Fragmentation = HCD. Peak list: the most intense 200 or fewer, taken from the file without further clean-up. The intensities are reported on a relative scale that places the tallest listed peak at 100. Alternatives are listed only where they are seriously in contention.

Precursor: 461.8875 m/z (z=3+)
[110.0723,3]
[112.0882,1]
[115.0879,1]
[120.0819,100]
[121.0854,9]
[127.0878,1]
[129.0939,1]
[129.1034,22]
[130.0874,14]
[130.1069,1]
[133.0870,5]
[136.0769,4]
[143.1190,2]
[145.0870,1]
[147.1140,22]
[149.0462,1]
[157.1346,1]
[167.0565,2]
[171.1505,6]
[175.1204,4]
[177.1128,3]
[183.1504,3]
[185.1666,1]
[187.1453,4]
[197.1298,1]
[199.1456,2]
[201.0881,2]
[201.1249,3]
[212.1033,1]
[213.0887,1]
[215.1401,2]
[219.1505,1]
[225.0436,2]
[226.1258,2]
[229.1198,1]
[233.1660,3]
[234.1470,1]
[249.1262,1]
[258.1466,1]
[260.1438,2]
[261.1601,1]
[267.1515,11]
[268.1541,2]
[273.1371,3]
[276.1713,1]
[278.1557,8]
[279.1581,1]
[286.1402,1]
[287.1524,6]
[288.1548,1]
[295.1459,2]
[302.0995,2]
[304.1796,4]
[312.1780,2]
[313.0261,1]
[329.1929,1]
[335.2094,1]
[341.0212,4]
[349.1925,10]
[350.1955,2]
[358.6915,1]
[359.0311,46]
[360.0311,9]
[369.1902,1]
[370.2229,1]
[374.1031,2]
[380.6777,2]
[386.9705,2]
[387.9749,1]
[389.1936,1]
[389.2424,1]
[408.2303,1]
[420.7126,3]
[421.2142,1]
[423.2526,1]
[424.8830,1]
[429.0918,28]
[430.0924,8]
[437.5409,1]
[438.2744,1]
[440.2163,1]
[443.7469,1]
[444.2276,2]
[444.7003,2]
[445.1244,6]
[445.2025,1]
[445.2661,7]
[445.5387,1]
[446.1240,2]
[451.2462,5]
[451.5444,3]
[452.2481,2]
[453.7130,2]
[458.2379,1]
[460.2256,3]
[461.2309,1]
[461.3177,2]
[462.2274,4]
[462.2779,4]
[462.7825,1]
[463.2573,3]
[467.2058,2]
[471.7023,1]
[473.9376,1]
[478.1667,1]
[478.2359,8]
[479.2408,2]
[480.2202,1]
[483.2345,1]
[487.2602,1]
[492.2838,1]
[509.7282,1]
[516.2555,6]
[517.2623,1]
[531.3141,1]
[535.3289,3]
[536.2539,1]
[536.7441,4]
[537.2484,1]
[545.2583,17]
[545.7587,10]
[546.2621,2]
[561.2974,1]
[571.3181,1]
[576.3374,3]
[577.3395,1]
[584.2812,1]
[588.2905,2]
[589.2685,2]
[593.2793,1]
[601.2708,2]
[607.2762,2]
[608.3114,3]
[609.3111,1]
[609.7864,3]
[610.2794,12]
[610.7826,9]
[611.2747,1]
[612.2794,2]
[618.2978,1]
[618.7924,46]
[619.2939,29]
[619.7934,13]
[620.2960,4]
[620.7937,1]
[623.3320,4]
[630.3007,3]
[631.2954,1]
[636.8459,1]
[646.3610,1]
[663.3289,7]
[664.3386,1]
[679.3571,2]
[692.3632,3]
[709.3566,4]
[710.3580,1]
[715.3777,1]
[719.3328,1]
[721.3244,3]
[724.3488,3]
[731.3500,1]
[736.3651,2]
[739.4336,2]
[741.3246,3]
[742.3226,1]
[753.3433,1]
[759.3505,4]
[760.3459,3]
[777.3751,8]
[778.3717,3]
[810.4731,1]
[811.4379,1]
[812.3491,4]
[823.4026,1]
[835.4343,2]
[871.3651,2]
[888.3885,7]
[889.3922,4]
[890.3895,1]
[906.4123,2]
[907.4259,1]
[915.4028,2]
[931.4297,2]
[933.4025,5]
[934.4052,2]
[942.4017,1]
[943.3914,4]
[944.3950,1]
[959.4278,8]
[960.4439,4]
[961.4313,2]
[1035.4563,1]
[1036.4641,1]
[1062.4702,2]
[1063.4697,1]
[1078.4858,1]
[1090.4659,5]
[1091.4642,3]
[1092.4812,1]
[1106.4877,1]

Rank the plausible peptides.
FFRPDNEEAMK (prob. 0.99)

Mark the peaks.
[(112.0882, "immonium R-NH3"), (120.0819, "immonium F"), (121.0854, "immonium F iso1"), (129.1034, "y1-H2O"), (130.0874, "y1-NH3"), (130.1069, "y1-H2O iso1"), (147.1140, "y1"), (201.0881, "int. EA"), (213.0887, "int. PD"), (226.1258, "b3 2+"), (260.1438, "y2-H2O"), (267.1515, "a2"), (268.1541, "a2 iso1"), (278.1557, "y2"), (279.1581, "y2 iso1"), (295.1459, "b2"), (304.1796, "int. FR"), (349.1925, "y3"), (350.1955, "y3 iso1"), (369.1902, "int. RPD"), (380.6777, "b6-NH3 2+"), (389.1936, "b6 2+"), (423.2526, "a3"), (444.7003, "b7-H2O 2+"), (445.2025, "b7-H2O 2+ iso1"), (451.2462, "b3"), (452.2481, "b3 iso1"), (453.7130, "b7 2+"), (460.2256, "y4-H2O"), (461.2309, "y4-H2O iso1"), (467.2058, "y8 2+"), (478.2359, "y4"), (479.2408, "y4 iso1"), (483.2345, "int. RPDN"), (536.2539, "y9-H2O 2+"), (536.7441, "y9-NH3 2+"), (537.2484, "y9-NH3 2+ iso1"), (545.2583, "y9 2+"), (545.7587, "y9 2+ iso1"), (546.2621, "y9 2+ iso2"), (589.2685, "y5-H2O"), (607.2762, "y5"), (609.7864, "y10-H2O 2+"), (610.2794, "y10-NH3 2+"), (610.7826, "y10-NH3 2+ iso1"), (618.7924, "y10 2+"), (619.2939, "y10 2+ iso1"), (619.7934, "y10 2+ iso2"), (620.2960, "y10 2+ iso3"), (663.3289, "b5"), (721.3244, "y6"), (777.3751, "b6"), (778.3717, "b6 iso1"), (906.4123, "b7"), (915.4028, "y8-H2O"), (933.4025, "y8"), (934.4052, "y8 iso1"), (1035.4563, "b8"), (1036.4641, "b8 iso1"), (1106.4877, "b9")]